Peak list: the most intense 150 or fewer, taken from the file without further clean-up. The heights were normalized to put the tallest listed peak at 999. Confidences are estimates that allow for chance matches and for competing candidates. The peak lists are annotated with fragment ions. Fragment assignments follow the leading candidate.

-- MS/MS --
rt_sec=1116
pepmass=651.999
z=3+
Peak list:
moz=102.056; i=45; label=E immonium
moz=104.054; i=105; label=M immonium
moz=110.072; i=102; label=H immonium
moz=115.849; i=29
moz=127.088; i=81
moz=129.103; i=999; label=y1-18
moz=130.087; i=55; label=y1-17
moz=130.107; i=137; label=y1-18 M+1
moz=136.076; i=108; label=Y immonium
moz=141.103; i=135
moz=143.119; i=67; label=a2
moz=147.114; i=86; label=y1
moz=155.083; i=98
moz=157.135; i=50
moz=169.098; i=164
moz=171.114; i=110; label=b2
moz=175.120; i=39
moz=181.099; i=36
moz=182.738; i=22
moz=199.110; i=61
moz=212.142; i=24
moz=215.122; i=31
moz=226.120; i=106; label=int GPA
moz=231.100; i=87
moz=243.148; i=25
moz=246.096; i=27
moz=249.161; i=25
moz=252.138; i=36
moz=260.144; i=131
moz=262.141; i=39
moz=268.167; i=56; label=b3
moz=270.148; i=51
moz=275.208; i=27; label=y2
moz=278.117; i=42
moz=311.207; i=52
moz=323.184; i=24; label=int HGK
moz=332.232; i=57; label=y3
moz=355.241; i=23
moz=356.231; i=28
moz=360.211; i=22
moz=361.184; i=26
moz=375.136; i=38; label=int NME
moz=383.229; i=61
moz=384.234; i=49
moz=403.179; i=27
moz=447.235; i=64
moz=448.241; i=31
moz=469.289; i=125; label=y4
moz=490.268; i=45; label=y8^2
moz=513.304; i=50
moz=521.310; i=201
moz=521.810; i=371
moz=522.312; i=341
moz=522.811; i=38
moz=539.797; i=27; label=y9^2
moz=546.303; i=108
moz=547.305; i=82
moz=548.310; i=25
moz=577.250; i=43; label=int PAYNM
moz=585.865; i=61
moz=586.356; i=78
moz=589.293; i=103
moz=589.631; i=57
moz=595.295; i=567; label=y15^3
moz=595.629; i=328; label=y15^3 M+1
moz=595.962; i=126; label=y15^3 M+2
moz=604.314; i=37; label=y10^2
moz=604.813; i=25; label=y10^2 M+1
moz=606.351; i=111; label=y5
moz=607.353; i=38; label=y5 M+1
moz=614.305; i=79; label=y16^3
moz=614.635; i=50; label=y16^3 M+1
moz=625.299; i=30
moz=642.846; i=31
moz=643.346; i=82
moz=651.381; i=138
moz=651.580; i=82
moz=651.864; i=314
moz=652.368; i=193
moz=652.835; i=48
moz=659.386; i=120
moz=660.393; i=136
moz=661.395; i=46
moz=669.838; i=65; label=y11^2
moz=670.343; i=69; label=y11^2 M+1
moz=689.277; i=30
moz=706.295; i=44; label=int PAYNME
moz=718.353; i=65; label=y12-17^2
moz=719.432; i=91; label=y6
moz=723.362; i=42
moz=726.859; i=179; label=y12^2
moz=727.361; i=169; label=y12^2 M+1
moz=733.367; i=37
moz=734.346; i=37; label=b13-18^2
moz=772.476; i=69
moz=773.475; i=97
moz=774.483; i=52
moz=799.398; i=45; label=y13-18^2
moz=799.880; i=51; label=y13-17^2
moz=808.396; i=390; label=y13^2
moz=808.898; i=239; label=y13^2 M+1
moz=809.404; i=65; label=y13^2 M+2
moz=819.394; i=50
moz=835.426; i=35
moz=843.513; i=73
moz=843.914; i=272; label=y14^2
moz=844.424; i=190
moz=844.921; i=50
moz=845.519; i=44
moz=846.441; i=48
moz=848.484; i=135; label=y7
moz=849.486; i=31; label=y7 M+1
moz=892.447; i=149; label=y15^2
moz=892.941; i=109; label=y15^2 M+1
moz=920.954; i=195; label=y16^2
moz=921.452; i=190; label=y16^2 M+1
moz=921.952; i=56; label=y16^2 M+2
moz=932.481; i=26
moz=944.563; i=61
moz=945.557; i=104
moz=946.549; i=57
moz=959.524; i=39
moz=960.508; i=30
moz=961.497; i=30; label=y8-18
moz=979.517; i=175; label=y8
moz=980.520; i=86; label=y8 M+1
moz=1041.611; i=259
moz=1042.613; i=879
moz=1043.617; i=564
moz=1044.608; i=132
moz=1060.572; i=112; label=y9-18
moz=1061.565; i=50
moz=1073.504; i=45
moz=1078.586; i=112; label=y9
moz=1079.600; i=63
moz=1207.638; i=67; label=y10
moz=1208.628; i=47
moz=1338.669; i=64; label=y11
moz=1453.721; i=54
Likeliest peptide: LGPAYNMEVMEIHHGKK [0.99]
PTMs: none
Bonds covered: 16 of 16
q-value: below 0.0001
Source protein: 4-hydroxy-tetrahydrodipicolinate reductase (dapB, A0A4P6HK22)
Residues: 139-155
Neutral mass: 1952.975 Da
Order not shown by the fragments: none
Likely also present: MKPTALLVNTGR, charge 2, m/z 650.88; its peaks: 175.12 = y1 | 260.14 = b2 | 447.24 = y4 | 546.30 = y5 | 659.39 = y6 | 772.48 = y7 | 843.51 = y8 | 944.56 = y9 | 1041.61 = y10

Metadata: The sample: material: cells; genotype: wild type; treatment: electron donor: ethanol; dose: 20 mM; medium: sulfate basal medium with cobalt and vitamin B12; time: mid-exponential phase. The proteins were cleaved with trypsin. Acquisition: HCD on Orbitrap Exploris 480.